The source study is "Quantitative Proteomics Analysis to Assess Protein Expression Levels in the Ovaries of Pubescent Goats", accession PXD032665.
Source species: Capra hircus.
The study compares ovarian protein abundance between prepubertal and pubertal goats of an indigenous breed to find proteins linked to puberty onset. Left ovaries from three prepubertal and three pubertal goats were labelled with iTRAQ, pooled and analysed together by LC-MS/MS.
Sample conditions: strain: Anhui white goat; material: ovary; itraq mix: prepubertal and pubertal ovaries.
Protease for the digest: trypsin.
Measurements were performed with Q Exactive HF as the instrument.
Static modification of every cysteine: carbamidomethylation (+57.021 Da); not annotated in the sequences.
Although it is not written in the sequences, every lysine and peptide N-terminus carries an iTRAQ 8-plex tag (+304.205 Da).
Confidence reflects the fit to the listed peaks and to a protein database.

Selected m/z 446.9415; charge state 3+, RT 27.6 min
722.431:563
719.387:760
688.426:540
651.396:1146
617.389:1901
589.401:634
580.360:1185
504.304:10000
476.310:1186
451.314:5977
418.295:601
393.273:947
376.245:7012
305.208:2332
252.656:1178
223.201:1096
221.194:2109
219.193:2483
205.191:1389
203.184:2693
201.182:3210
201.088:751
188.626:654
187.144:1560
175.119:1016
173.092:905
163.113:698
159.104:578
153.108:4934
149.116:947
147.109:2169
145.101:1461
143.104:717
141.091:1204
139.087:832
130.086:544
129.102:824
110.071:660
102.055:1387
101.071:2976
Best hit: AQIAAEK
Reliability: secure, 99%
Modifications: only the fixed ones
Calculated mass: 1337.8128 Da
Bond coverage: 6 of 6
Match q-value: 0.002
Order not shown by the fragments: none
Identified fragments:
722.431:563 y4+
719.387:760 ?
688.426:540 b4+
651.396:1146 y3+
617.389:1901 b3+
589.401:634 a3+
580.360:1185 y2+
504.304:10000 b2+
476.310:1186 a2+
451.314:5977 y1+
418.295:601 ?
393.273:947 ?
376.245:7012 b1+
305.208:2332 cleaved tag
252.656:1178 ?
223.201:1096 ?
221.194:2109 ?
219.193:2483 ?
205.191:1389 ?
203.184:2693 ?
201.182:3210 ?
201.088:751 internal AE
188.626:654 ?
187.144:1560 ?
175.119:1016 ?
173.092:905 internal AE-CO
163.113:698 ?
159.104:578 ?
153.108:4934 ?
149.116:947 ?
147.109:2169 ?
145.101:1461 ?
143.104:717 ?
141.091:1204 ?
139.087:832 ?
130.086:544 ?
129.102:824 ?
110.071:660 ?
102.055:1387 imm E
101.071:2976 imm Q